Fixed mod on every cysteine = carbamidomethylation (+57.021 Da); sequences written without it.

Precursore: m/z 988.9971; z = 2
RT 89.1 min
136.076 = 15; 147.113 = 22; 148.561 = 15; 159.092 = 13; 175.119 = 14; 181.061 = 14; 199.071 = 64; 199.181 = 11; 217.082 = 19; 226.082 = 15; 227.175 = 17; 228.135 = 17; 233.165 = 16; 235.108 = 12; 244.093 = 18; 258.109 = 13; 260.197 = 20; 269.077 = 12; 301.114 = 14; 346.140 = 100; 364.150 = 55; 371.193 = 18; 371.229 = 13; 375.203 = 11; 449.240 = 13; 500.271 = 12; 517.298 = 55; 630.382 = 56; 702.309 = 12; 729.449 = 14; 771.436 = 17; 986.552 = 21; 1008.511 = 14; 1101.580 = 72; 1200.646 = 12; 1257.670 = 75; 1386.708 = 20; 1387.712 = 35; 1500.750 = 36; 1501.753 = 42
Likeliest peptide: ESFLNEGVDEQVLQELK
Posterior probability: 99%
Could also be: none in contention
Formula: C86H137N21O32; Calculated mass: 1975.9739 Da; Error: +2.9 ppm
Matched peaks: 346.140 -> b(3)-H2O, 1257.670 -> y(11), 1101.580 -> y(9), 199.071 -> b(2)-H2O, 630.382 -> y(5), 517.298 -> y(4), 364.150 -> b(3), 1501.753 -> y(13) 13C, 1500.750 -> y(13), 147.113 -> y(1), 986.552 -> y(8), 260.197 -> y(2), 1386.708 -> y(12), 217.082 -> b(2), 244.093 -> internal NE, 371.193 -> internal LQE, 228.135 -> internal LN, 226.082 -> internal NE-H2O, 301.114 -> internal NEG, 729.449 -> y(6), 371.229 -> y(3)-H2O, 258.109 -> internal EQ, 500.271 -> y(4)-NH3, 1200.646 -> y(10), 702.309 -> b(6)-H2O, 235.108 -> internal SF, 375.203 -> internal FLN

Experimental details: Digestion was done with trypsin. Analysis was carried out on Q Exactive.